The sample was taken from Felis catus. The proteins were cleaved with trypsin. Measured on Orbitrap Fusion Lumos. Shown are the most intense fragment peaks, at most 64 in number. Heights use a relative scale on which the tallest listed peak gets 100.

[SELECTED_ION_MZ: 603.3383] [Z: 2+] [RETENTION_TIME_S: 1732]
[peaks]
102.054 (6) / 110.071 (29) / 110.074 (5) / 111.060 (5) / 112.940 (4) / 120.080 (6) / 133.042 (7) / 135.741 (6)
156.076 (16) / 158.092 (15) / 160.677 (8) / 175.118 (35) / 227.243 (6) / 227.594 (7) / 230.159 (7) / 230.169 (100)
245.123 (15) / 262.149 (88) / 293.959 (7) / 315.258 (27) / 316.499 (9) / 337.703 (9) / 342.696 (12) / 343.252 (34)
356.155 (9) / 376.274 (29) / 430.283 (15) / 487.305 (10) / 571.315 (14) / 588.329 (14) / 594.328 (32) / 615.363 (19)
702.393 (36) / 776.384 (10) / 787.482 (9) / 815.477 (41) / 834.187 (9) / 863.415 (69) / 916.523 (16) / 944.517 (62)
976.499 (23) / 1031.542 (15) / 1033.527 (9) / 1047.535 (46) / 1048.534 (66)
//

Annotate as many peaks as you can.
- y(1)+, 175.118
- y(2)+, 262.149
- y(7)+, 776.384
- y(8)+, 863.415
- b(1)+, 343.252
- b(2)+, 430.283
- b(3)+, 487.305
- b(4)+, 615.363
- b(5)+, 702.393
- b(6)+, 815.477
- b(7)+, 944.517
- b(8)+, 1031.542
- y(1)-NH3+, 158.092
- y(2)-NH3+, 245.123
- a(1)+, 315.258
- a(6)+, 787.482
- a(7)+, 916.523
- precursor-H2O++, 594.328
- immonium E, 102.054
- cleaved tag, 230.169

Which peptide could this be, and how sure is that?
(+229.16)-ISGQSLESR
Chance of being right: 99%

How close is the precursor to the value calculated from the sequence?
The calculated value is m/z 603.3380, and the resulting error is +0.5 ppm.

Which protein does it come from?
Peroxisomal bifunctional enzyme (EHHADH, A0ABI8A615), residues 271 to 279.

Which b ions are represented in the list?
b1, b2, b3, b4, b5, b6, b7 and b8.

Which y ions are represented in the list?
y1, y2, y7 and y8.